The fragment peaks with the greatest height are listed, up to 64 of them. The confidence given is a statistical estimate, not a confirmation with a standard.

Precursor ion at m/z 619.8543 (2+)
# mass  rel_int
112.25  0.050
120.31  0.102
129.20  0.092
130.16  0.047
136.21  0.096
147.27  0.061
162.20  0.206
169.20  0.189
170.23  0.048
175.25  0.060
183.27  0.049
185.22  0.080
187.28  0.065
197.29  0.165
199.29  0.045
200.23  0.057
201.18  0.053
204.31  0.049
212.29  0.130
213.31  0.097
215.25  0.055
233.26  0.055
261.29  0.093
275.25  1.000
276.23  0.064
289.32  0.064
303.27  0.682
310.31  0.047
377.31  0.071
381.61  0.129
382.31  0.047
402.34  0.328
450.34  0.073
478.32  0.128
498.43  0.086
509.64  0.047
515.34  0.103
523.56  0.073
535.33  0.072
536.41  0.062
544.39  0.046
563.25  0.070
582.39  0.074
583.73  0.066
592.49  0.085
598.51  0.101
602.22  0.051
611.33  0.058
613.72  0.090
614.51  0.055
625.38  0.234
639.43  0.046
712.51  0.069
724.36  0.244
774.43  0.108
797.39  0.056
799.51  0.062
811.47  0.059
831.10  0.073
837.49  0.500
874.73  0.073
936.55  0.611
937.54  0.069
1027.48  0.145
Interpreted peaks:
* 147.27 = y1
* 276.23 = y2
* 377.31 = y3
* 478.32 = y4
* 625.38 = y5
* 724.36 = y6
* 837.49 = y7
* 936.55 = y8
* 303.27 = b2
* 402.34 = b3
* 515.34 = b4
* 129.20 = y1-18
* 112.25 = a1
* 275.25 = a2
* 120.31 = F immonium
* 136.21 = Y immonium
* 937.54 = y8 13C
Call: [Delta:H(2)C(2)]-LYVLVFTTEK
P(correct): 0.65
Neutral mass: 1237.694 Da

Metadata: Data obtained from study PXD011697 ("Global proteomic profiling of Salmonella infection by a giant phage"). The sample material stems from Salmonella phage SPN3US. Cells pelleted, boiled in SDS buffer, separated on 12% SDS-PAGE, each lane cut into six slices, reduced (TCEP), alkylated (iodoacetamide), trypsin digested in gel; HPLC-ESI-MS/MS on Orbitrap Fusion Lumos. Protein digestion was performed with trypsin. Spectra were acquired on Orbitrap Fusion Lumos. Fragment masses are of low resolution, good to about 0.5 m/z.